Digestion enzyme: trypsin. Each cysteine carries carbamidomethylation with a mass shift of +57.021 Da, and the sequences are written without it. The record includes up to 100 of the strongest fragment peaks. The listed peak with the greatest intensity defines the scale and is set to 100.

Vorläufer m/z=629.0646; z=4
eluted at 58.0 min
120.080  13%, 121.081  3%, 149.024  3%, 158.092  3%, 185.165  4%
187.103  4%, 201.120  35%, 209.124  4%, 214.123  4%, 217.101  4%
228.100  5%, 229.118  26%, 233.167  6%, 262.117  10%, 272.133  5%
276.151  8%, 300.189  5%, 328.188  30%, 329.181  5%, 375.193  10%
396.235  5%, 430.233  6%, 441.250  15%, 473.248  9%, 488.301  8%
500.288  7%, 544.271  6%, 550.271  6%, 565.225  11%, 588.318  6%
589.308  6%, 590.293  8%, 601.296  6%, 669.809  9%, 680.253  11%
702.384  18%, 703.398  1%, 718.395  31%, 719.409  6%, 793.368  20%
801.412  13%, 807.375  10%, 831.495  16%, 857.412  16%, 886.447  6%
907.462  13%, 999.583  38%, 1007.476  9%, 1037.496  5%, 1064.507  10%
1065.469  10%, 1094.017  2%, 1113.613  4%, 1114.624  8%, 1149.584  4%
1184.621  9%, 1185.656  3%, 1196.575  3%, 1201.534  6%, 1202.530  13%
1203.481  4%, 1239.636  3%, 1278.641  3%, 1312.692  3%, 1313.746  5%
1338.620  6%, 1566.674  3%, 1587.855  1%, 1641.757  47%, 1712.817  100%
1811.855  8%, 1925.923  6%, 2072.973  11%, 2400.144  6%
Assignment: IDVLFNVAGFVHHGTILDCEEK (confidence 99%)
Modifications: only the fixed ones | Calculated monoisotopic mass: 2512.2420 Da | Error: -5.1 ppm | Cleavages seen: 15 of 21 | Precursor neutral mass: 2512.229 Da | Residues whose order the peaks leave open: G9-V11, T15-L17, C19-E20, E21-K22
Fragment assignments: y15 1712.817 | y14 1641.757 | a2 201.120 | b3 328.188 | b2 229.118 | b6 702.384 | imm. F 120.080 | y4 565.225 | y18 2072.973 | y5 680.253 | y9 1064.507 | int(FN) 262.117 | y8 1007.476 | y11++ 669.809 | y16 1811.855 | y2 276.151 | y17 1925.923 | y10 1201.534 | y11 1338.620 | y21 2400.144 | a3 300.189 | b12 1312.692